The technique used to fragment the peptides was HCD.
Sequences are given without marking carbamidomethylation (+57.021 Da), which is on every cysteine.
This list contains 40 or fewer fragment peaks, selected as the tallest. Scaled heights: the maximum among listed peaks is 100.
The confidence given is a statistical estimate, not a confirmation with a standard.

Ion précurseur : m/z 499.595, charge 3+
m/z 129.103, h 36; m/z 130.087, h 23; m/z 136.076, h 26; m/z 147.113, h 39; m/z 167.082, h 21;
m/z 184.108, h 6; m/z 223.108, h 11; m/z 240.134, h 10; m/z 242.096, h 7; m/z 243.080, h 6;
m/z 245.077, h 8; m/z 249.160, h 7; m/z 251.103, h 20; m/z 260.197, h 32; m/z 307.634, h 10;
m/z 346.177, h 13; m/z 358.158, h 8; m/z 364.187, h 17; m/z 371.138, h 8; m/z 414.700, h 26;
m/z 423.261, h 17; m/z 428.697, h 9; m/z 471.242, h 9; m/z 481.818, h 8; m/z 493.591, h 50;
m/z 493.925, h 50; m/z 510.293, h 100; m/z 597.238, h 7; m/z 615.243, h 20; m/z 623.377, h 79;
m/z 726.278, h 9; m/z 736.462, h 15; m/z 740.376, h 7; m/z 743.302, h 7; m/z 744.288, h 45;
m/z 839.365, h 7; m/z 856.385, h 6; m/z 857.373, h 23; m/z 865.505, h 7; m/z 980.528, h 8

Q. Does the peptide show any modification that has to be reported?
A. Nope.

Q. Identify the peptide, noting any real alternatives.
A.
* QMEKDELLSYIK (confidence 99%)

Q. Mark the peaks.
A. {"y1-18": 129.103, "y1-17": 130.087, "immonium Y": 136.076, "y1": 147.113, "int SY-28": 223.108, "b2-18": 242.096, "b2-17": 243.080, "int DE": 245.077, "int SY": 251.103, "y2": 260.197, "b5-18(2+)": 307.634, "int LSY-18": 346.177, "int DEL": 358.158, "int LSY": 364.187, "b3-18": 371.138, "y3": 423.261, "b7-18(2+)": 428.697, "int DELL": 471.242, "precursor-18(3+)": 493.591, "precursor-18(3+) 13C": 493.925, "y4": 510.293, "b5-17": 615.243, "y5": 623.377, "y6": 736.462, "b6-18": 743.302, "b6-17": 744.288, "b7-18": 856.385, "b7-17": 857.373, "y7": 865.505, "y8": 980.528}

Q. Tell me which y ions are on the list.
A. y1, y2, y3, y4, y5, y6, y7 and y8.

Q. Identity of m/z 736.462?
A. The ion observed at m/z 736.462 is y6. It represents the last 6 residues (LLSYIK), charge 1+.

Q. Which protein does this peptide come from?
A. CCA tRNA nucleotidyltransferase 1, mitochondrial (TRNT1, Q96Q11), residues 421 to 432.